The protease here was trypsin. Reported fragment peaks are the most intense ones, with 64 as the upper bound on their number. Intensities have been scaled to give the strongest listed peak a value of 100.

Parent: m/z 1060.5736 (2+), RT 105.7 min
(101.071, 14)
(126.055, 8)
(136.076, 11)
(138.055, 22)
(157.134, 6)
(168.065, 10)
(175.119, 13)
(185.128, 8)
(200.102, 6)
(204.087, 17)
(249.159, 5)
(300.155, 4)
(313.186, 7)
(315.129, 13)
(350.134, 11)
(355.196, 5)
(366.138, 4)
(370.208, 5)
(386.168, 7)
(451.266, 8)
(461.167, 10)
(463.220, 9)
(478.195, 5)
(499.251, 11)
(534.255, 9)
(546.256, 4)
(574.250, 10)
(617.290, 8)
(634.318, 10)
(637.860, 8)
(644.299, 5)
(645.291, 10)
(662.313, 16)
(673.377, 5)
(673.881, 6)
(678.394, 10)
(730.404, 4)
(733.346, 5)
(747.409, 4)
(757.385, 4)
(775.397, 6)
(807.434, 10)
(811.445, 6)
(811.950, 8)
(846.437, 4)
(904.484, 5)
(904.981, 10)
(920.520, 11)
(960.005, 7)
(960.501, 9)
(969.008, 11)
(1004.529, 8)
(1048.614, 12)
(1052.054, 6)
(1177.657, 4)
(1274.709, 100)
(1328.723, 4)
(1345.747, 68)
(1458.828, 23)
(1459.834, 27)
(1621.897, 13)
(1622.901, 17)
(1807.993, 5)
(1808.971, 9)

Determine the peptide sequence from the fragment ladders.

The precursor ion (m/z 1060.5736, charge 2+) has a neutral mass of 2119.133 Da.

The y-ion series, read from the C-terminus, with a start of 19.018 (water plus a proton):
y1 175.119: +156.101 = R
y3 451.266: +276.147 = possibly L/I + Y (order not shown)
y5 678.394: +227.128 = possibly A + R, or L/I + N, or Q + V (order not shown)
y6 807.434: +129.040 = E
y7 920.520: +113.086 = L/I
y8 1048.614: +128.094 = K
y9 1177.657: +129.043 = E
y10 1274.709: +97.052 = P
y11 1345.747: +71.038 = A
y12 1458.828: +113.081 = L/I
y13 1621.897: +163.069 = Y
Last y -> MH+ (whole peptide): 498.24 = an unread stretch

b ions read from the N-terminal end; the starting point is a proton (1.007):
b2 185.128: +184.121 = possibly A + L/I (order not shown)
b3 313.186: +128.058 = Q
b4 370.208: +57.022 = G
b5 499.251: +129.043 = E
b6 662.313: +163.062 = Y
b7 775.397: +113.084 = L/I
b8 846.437: +71.040 = A

The steps fix [184.121 Da]QGEYLAPEKLE[227.128 Da][276.147 Da]R, where a mass stands for residues that they leave open. Read L as L or I.

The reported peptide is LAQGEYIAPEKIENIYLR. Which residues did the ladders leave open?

184.121 Da is LA, whose residues add up to 184.121.
227.128 Da is NI, whose residues add up to 227.127.
276.147 Da is YL, whose residues add up to 276.147.
Whole peptide: calculated 2119.131 Da, measured 2119.133.

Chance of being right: 99%
Annotation: imm Q (101.071), imm Y (136.076), a(2) (157.134), y(1) (175.119), b(2) (185.128), int(AQ) (200.102), b(3) (313.186), int(QGE) (315.129), int(GEY) (350.134), int(PEK) (355.196), b(4) (370.208), int(AQGE) (386.168), y(3) (451.266), int(GEYI) (463.220), int(QGEY) (478.195), b(5) (499.251), a(6) (634.318), y(10) 2+ (637.860), b(6)-H2O (644.299), b(6)-NH3 (645.291), b(6) (662.313), y(11) 2+ (673.377), y(11) 2+ isotope (673.881), y(5) (678.394), a(7) (747.409), b(7)-H2O (757.385), b(7) (775.397), y(6) (807.434), y(13) 2+ (811.445), y(13) 2+ isotope (811.950), b(8) (846.437), y(15) 2+ (904.484), y(7) (920.520), y(16)-NH3 2+ (960.005), y(16)-NH3 2+ isotope (960.501), y(8) (1048.614), prec-NH3 2+ (1052.054), y(9) (1177.657), y(10) (1274.709), y(11)-NH3 (1328.723), y(11) (1345.747), y(12) (1458.828), y(12) isotope (1459.834), y(13) (1621.897), y(13) isotope (1622.901)